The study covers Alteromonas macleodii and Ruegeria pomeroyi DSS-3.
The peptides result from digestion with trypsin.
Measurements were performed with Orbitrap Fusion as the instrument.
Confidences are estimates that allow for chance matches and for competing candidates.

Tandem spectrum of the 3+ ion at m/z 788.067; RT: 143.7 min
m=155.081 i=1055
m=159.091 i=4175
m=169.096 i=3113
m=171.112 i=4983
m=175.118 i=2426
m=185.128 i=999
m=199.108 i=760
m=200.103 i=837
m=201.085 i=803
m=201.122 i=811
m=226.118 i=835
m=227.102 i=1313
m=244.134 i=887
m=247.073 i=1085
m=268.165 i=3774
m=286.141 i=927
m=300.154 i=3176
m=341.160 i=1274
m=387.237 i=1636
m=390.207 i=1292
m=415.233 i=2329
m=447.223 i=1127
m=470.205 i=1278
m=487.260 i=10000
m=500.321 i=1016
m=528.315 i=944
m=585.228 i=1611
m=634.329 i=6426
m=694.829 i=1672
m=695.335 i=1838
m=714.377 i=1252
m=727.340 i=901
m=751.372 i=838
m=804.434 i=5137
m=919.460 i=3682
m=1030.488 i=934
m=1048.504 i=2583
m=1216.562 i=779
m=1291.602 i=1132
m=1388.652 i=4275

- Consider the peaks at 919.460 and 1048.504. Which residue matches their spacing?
  Difference 129.044, in line with glutamate (E) (residue mass 129.043).

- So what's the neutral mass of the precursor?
  It comes to 2361.179 Da, via (m/z − 1.00728) × 3.

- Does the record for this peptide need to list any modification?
  No.

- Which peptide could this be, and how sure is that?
  GLEFPAVFLPGWEDGLFPSQR
Confidence in the match: very high, 99%
Close rivals: -

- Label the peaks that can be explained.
  175.12 (y1 +R), 390.21 (y3 +SQ), 487.26 (y4 +P), 244.13 (y4++), 634.33 (y5 +F), 804.43 (y7 +GL), 919.46 (y8 +D), 1048.50 (y9 +E), 1291.60 (y11 +GW), 1388.65 (y12 +P), 694.83 (y12++), 751.37 (y13++ +L), 171.11 (b2 +GL), 300.15 (b3 +E), 447.22 (b4 +F), 714.38 (b7 +PAV), 1030.49 (y9-H2O), 1216.56 (y10-H2O), 155.08 (int. PG), 169.10 (int. PA), 268.17 (int. PAV), 286.14 (int. DGL), 341.16 (int. PGW), 415.23 (int. FPAV), 470.21 (int. PGWE), 528.32 (int. PAVFL), 585.23 (int. PGWED), 159.09 (Imm-W), 695.34 (y12++ 13C)

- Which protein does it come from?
  DNA 3'-5' helicase (SPO1174, Q5LU84, Ruegeria pomeroyi), residues 606 to 626.

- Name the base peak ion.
  That's y4 at m/z 487.260, in other words the last 4 residues (PSQR), charge 1+.

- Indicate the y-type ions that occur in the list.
  y1, y3, y4, y5, y7, y8, y9, y11, y12 and y13.

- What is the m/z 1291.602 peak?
  The ion y11 accounts for m/z 1291.602: the last 11 residues (GWEDGLFPSQR), charge 1+.